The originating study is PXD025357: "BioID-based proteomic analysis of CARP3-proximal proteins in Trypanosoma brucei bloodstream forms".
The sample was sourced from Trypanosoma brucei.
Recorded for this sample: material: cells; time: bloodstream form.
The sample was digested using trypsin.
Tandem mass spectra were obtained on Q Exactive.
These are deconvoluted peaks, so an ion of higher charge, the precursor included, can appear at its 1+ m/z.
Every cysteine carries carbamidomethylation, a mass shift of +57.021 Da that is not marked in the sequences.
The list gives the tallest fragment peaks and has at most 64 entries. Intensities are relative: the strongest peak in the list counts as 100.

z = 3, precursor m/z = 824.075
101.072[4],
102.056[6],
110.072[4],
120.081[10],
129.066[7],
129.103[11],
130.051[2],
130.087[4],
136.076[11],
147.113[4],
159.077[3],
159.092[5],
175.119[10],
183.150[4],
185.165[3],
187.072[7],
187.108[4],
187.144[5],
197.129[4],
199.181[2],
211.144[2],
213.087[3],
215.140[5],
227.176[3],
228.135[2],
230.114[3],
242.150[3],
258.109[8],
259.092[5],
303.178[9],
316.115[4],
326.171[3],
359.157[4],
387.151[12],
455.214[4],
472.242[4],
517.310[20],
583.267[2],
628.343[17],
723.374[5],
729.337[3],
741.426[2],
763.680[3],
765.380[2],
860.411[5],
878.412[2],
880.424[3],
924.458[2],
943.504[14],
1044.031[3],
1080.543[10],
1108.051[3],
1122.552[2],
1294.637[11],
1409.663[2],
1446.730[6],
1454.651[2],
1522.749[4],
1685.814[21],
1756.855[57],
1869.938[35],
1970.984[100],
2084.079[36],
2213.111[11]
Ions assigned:
m/z 1970.984: y16
m/z 1756.855: y14
m/z 2084.079: y17
m/z 1869.938: y15
m/z 1685.814: y13
m/z 517.310: y4
m/z 387.151: b4
m/z 1294.637: y10
m/z 136.076: immonium Y
m/z 2213.111: y18
m/z 175.119: y1
m/z 1080.543: y8
m/z 258.109: b3
m/z 187.072: int GE
m/z 129.066: b2
m/z 102.056: immonium E
m/z 215.140: int IT
m/z 259.092: int EE
m/z 187.144: int IT-CO
m/z 1522.749: y12
m/z 197.129: int IT-H2O
m/z 316.115: int GEE
m/z 101.072: a2
m/z 359.157: a4
m/z 230.114: a3
m/z 159.077: int GE-CO
m/z 242.150: int QI
m/z 1409.663: y11
m/z 583.267: b6-H2O
m/z 765.380: b14-NH3(2+)
Leading candidate: AGEEITIAYIDVDRYEDTQIR
Posterior probability: 98%
Modifications: none; Elemental formula: C107H168N28O39; Calculated monoisotopic mass: 2469.2023 Da; Intensity explained: 73%; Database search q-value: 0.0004; Protein match: SET domain-containing protein (Tb05.26K5.540, Q57ZV3); Location: 334-354; Taxon: Trypanosoma brucei; Neutral mass: 2469.203 Da